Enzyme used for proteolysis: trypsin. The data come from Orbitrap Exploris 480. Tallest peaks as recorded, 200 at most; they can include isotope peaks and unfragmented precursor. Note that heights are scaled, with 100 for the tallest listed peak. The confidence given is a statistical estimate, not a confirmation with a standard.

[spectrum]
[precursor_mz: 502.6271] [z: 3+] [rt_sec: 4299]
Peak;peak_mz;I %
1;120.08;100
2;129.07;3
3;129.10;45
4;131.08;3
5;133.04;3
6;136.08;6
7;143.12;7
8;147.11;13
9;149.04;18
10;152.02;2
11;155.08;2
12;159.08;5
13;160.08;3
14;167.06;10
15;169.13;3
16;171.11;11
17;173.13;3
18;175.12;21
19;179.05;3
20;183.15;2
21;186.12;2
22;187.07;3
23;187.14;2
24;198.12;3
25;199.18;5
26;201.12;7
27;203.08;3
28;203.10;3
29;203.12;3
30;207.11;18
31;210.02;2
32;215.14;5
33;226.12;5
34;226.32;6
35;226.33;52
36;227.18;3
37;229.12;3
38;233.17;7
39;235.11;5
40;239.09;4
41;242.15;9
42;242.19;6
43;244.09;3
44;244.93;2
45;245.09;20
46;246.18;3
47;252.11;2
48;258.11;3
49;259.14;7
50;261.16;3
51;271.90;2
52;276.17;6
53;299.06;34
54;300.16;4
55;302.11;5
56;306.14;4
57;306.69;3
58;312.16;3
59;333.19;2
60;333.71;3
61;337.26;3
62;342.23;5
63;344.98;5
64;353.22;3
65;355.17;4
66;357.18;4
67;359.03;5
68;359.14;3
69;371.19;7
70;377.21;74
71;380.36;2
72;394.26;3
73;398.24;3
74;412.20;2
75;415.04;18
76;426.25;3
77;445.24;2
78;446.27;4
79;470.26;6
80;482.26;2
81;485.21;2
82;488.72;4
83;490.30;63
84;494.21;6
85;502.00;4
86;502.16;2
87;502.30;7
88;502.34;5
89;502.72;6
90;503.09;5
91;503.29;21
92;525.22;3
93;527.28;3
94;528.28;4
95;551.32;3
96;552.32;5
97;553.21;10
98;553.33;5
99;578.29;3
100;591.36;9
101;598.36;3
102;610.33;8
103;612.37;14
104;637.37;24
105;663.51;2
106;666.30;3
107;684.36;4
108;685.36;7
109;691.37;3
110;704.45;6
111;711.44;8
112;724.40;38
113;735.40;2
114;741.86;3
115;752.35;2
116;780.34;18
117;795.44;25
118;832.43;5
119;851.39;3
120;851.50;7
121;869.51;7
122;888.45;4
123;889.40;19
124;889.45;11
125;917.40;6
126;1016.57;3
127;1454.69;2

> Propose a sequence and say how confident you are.
LKLQEVASFITTR
Match probability: 0.99
Could also be: n/a

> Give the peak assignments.
y1 (175.12), y2 (276.17), y3 (377.21), y4 (490.30), y5 (637.37), y6 (724.40), y7 (795.44), b2 (242.19), b5 (612.37), b5^2 (306.69), b6 (711.44), b8 (869.51), b9 (1016.57), y2-NH3 (259.14), b3-H2O (337.26), b3-H2O^2 (169.13), b4-H2O^2 (233.17), b8-H2O (851.50), b8-H2O^2 (426.25), int AS-CO (131.08), int VA-CO (143.12), int AS (159.08), int VA (171.11), int IT-CO (187.14), int EV-CO (201.12), int TT (203.10), int SF-CO (207.11), int IT (215.14), int EV (229.12), int SF (235.11), int LQ (242.15), int QE (258.11), int FI (261.16), int EVA (300.16), int ASF (306.14), int QEV (357.18), int LQE (371.19), int LQEV (470.26), F immonium (120.08)

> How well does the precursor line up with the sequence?
The error is -1.2 ppm relative to the theoretical m/z of 502.6277.

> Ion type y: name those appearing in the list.
y1, y2, y3, y4, y5, y6 and y7.

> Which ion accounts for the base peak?
The peak at m/z 120.08 is F immonium: the immonium ion of phenylalanine.